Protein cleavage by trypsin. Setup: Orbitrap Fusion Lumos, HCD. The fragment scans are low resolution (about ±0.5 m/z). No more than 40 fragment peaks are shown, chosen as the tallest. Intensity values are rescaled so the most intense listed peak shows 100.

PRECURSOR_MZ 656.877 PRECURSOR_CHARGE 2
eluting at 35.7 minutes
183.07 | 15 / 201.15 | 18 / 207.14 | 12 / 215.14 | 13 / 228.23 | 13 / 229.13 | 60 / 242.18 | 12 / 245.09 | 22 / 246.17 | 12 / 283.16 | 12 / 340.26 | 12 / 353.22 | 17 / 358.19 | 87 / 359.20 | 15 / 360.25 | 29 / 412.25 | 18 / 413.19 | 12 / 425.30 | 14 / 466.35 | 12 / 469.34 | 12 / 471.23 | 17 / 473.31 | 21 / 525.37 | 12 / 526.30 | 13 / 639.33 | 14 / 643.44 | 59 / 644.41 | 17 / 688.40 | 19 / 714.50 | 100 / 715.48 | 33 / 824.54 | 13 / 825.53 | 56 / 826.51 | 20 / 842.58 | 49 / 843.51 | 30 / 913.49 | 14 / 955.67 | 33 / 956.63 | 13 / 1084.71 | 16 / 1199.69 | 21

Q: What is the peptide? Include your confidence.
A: LDELQAGLLNVK
Confidence: very strong, 99%

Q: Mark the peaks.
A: a(2)+ = 201.15; y(2)-H2O+ = 228.23; b(2)+ = 229.13; y(2)+ = 246.17; b(3)-H2O+ = 340.26; b(3)+ = 358.19; b(3)+ M+1 = 359.20; y(3)+ = 360.25; b(4)+ = 471.23; y(4)+ = 473.31; y(6)+ = 643.44; y(6)+ M+1 = 644.41; y(7)+ = 714.50; y(7)+ M+1 = 715.48; y(8)-H2O+ = 824.54; y(8)-NH3+ = 825.53; y(8)-NH3+ M+1 = 826.51; y(8)+ = 842.58; y(8)+ M+1 = 843.51; y(9)+ = 955.67; y(9)+ M+1 = 956.63; y(10)+ = 1084.71; y(11)+ = 1199.69